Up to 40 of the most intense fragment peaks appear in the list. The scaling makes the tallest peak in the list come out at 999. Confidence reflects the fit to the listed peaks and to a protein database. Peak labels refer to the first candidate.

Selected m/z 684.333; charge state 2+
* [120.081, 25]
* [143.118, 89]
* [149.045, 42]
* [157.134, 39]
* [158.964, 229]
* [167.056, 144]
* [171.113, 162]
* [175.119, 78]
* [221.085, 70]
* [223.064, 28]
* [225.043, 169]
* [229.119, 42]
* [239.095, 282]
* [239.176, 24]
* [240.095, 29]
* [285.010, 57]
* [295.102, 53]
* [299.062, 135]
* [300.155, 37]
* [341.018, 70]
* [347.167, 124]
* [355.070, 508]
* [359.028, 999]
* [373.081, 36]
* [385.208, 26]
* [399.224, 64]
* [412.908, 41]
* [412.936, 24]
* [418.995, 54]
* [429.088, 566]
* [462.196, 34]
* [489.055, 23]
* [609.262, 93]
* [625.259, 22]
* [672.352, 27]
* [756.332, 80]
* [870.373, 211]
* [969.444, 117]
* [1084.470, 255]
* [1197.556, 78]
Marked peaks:
y1 +R	175.12
y3 +GD	347.17
y4 +D	462.20
y5 +F	609.26
y6 +F	756.33
y7 +N	870.37
y8 +V	969.44
y9 +D	1084.47
y10 +I	1197.56
b2 +VA	171.11
b4 +ID	399.22
a2	143.12
internal-AID	300.16
immonium F	120.08
Peptide call: VAIDVNFFDGDR
Confidence: confident
Not ruled out: none
PTMs: none
Monoisotopic mass: 1366.6517 Da
Explained intensity: 28%
Backbone bonds with an ion: 9 of 11
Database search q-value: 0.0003
Protein match: Uncharacterized protein (NVIE_1212, A0A060HFQ5)
Location: 169-180
Species: Nitrososphaera viennensis
Neutral mass: 1366.651 Da
Stretches of unproven order: V1-A2, G10-D11

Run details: Sample: Nitrososphaera viennensis EN76. Conditions of this sample: strain: EN76; material: membrane fraction; medium: freshwater medium with ammonium chloride and pyruvate; setting: continuous bioreactor culture; extract: n-dodecyl-beta-D-maltoside solubilised membrane proteins, gel bands. Digestion was done with trypsin. Acquired on Q Exactive HF. Peaks come from MaxQuant's processed lists, in which most multiply charged fragments are given as 1+.